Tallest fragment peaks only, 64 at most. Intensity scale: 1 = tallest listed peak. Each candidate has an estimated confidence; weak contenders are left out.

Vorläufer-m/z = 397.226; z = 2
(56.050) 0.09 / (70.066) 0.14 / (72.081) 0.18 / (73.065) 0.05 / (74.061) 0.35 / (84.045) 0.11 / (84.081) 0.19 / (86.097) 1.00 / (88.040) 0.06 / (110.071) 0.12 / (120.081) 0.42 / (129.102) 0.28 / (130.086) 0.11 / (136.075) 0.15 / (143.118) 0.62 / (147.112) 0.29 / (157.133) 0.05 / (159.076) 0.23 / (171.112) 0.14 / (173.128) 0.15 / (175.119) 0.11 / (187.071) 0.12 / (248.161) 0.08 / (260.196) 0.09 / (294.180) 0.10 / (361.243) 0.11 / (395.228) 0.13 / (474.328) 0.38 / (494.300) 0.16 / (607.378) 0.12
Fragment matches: {"147.11": "y1 +K", "248.16": "y2 +T", "395.23": "y3 +F", "494.30": "y4 +V", "607.38": "y5 +I", "187.07": "b2 +DA", "129.10": "y1-H2O", "130.09": "y1-NH3", "88.04": "a1", "159.08": "a2", "72.08": "imm. V", "74.06": "imm. T", "84.08": "imm. K-NH3", "86.10": "imm. L/I", "120.08": "imm. F"}
Possible peptides:
1. DAIVFTK: 95%
PTMs: none; Elemental formula: C37H60N8O11; Intensity explained: 61%; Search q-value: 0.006; Neutral mass: 792.437 Da; Residues the ladder does not order: D1-A2

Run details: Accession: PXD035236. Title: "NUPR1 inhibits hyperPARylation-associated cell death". Species: Homo sapiens. The digest was prepared with trypsin. Spectra from Q Exactive Plus, fragmentation method HCD.